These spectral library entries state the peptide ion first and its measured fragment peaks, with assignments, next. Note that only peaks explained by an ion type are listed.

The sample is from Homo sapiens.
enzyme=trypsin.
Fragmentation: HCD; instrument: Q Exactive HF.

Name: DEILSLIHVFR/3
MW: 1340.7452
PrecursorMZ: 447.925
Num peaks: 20
102.056 173 imm. E
110.072 225 imm. H
120.081 209 imm. F
175.120 191 y1+
217.083 999 a2+
245.078 663 b2+
279.663 400 y4++
296.198 251 internal ILS-H2O
314.209 201 internal ILS
322.191 128 y2+
336.205 248 y5++
392.747 145 y6++
421.258 342 y3+
436.264 365 y7++
492.800 135 y8++
558.317 827 y4+
671.402 472 y5+
784.481 180 y6+
871.516 690 y7+
984.592 121 y8+
Confidence: 99%

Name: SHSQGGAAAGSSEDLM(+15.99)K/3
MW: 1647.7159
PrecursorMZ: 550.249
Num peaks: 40
101.071 86 imm. Q
102.055 138 imm. E
110.072 181 imm. H
115.087 125 internal AA-CO
129.066 149 internal GA
129.103 445 y1-H2O+
130.086 149 y1-NH3+
143.081 116 internal AA
147.113 449 y1+
217.081 83 internal SE
225.100 289 b2+
230.151 78 y2-CH4SO+
273.119 88 internal SQG
294.149 260 y2+
304.624 142 b7-NH3++
313.137 153 b7++
340.144 129 b8-NH3++
348.655 147 b8++
407.232 145 y3+
432.691 115 y8-H2O++
458.261 103 y4-CH4SO+
468.209 95 y9-H2O++
522.264 206 y4+
554.231 217 b6+
607.255 144 b7-H2O+
608.243 80 b7-NH3+
625.272 999 b7+
651.304 253 y5+
674.340 189 y6-CH4SO+
678.296 177 b15++
679.287 108 b8-NH3+
696.309 977 b8+
738.339 304 y6+
761.374 158 y7-CH4SO+
767.338 137 b9+
818.392 384 y8-CH4SO+
824.354 104 b10+
825.368 205 y7+
882.388 507 y8+
953.414 136 y9+
Confidence: 99%